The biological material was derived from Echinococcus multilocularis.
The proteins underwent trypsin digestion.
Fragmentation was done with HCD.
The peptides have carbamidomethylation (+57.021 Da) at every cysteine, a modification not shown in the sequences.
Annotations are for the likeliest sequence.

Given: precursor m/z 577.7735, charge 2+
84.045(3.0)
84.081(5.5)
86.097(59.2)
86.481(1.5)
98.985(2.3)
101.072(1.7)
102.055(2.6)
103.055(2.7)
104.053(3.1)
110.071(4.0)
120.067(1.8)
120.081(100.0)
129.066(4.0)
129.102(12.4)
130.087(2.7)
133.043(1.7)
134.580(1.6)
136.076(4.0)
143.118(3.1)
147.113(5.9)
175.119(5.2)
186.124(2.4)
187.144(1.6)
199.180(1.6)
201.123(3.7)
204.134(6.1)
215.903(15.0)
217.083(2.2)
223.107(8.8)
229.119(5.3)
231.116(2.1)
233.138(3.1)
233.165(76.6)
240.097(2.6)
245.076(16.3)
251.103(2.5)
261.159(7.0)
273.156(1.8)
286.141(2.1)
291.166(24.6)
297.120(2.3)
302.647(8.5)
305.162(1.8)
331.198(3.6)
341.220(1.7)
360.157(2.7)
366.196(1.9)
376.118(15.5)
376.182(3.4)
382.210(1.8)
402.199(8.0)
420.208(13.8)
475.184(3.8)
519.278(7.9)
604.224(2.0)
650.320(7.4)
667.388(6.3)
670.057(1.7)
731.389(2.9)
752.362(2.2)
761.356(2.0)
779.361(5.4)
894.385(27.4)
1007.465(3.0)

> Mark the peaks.
y_1 +K at 147.113, y_2 +G at 204.134, y_3 +S at 291.166, y_4 +E at 420.208, y_5 +V at 519.278, y_6 +M at 650.320, y_7 +E at 779.361, y_8 +D at 894.385, y_9 +I at 1007.465, b_2 +FI at 261.159, b_3 +D at 376.182, y_1-H2O at 129.102, y_1-NH3 at 130.087, y_2-H2O at 186.124, y_3-H2O at 273.156, y_4-H2O at 402.199, y_7-H2O at 761.356, a_2 at 233.165, int. ID-CO at 201.123, int. ES at 217.083, int. ID at 229.119, int. MV at 231.116, int. DE at 245.076, int. EMV at 360.157, int. DEM at 376.118, int. DEMV at 475.184, immonium E-H2O at 84.045, immonium K-NH3 at 84.081, immonium L/I at 86.097, immonium E at 102.055, immonium M at 104.053, immonium F at 120.081

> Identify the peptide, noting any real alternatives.
1. FIDEMVESGK 0.99

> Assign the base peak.
The peak at m/z 120.081 is immonium F: the immonium ion of phenylalanine.

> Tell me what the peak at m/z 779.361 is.
At m/z 779.361: y_7, corresponding to the last 7 residues (EMVESGK), charge 1+.

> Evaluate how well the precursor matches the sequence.
The calculated m/z equals 577.7735; accordingly, the error equals -0.1 ppm.

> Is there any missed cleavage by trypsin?
There are none.